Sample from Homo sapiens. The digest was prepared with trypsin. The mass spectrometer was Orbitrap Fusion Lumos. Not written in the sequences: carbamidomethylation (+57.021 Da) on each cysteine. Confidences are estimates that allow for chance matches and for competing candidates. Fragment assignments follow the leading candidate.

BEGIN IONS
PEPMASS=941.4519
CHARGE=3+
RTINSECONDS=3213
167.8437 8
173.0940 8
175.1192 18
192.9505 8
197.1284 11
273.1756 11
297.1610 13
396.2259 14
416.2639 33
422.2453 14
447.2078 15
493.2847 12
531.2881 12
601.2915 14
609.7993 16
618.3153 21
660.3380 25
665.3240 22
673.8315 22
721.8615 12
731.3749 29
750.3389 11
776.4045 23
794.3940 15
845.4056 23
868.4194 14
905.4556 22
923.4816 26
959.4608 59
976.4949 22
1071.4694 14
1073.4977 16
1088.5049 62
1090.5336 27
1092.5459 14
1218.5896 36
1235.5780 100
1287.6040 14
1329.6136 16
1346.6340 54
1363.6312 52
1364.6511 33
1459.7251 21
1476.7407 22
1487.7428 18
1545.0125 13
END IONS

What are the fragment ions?
| m/z | ion |
|---|---|
| 175.1192 | y1 +R |
| 416.2639 | y3 +LQ |
| 531.2881 | y4 +D |
| 660.3380 | y5 +E |
| 731.3749 | y6 +A |
| 845.4056 | y7 +N |
| 959.4608 | y8 +N |
| 1088.5049 | y9 +E |
| 1235.5780 | y10 +F |
| 1363.6312 | y11 +Q |
| 1476.7407 | y12 +L |
| 297.1610 | b3 +(pyro)-QKG |
| 776.4045 | b7 |
| 905.4556 | b8 +E |
| 976.4949 | b9 +A |
| 1090.5336 | b10 +N |
| 1218.5896 | b11 +Q |
| 609.7993 | b11++ |
| 1346.6340 | b12 +Q |
| 673.8315 | b12++ |
| 1459.7251 | b13 +L |
| 794.3940 | b14++ +Q |
| 1071.4694 | y9-NH3 |
| 1073.4977 | b10-NH3 |
| 601.2915 | b11-NH3++ |
| 1329.6136 | b12-NH3 |
| 665.3240 | b12-NH3++ |
| 721.8615 | b13-NH3++ |

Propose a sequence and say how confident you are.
{"(pyro)-QKGTQLHEANQQLQFENNAEDLQR": "99%"}

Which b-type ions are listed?
b3, b7, b8, b9, b10, b11, b12, b13 and b14.

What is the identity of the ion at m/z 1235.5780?
Ion y10 is the peak at m/z 1235.5780: the last 10 residues (FENNAEDLQR), charge 1+.

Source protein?
Spectrin alpha chain, erythrocytic 1 (SPTA1, P02549), residues 678 to 701.